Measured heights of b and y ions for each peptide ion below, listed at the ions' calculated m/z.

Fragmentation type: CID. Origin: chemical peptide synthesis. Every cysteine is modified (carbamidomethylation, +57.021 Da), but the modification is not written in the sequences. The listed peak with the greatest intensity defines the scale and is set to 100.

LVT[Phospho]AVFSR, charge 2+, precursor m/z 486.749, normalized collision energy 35
175.119,4.0 "y1"
213.160,29.0 "b2"
254.648,2.0 "y4++"
262.151,13.0 "y2"
394.174,20.0 "b3"
409.219,100.0 "y3"
430.207,14.0 "y7++"
465.211,18.0 "b4"
508.288,52.0 "y4"
564.279,29.0 "b5"
579.325,33.0 "y5"
711.348,3.0 "b6"
760.339,74.0 "y6"
798.380,1.0 "b7"
859.407,3.0 "y7"

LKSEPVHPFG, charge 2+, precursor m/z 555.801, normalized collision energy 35
223.108,5.0 "y2"
242.186,24.0 "b2"
320.160,42.0 "y3"
327.174,1.0 "y6++"
329.218,5.0 "b3"
396.224,3.0 "b7++"
444.751,4.0 "b8++"
457.219,9.0 "y4"
458.261,14.0 "b4"
499.259,24.0 "y9++"
518.285,33.0 "b9++"
653.341,34.0 "y6"
654.382,17.0 "b6"
782.383,11.0 "y7"
791.441,51.0 "b7"
869.415,100.0 "y8"

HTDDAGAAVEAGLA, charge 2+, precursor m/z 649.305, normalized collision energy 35
331.198,2.0 "y4"
460.240,9.0 "y5"
484.209,2.0 "b10++"
519.728,2.0 "b11++"
540.205,3.0 "b5"
548.239,17.0 "b12++"
559.309,4.0 "y6"
597.226,2.0 "b6"
604.781,100.0 "b13++"
630.346,7.0 "y7"
668.263,3.0 "b7"
739.301,4.0 "b8"
758.404,1.0 "y9"
838.369,13.0 "b9"
967.412,5.0 "b10"
1038.449,4.0 "b11"
1095.470,9.0 "b12"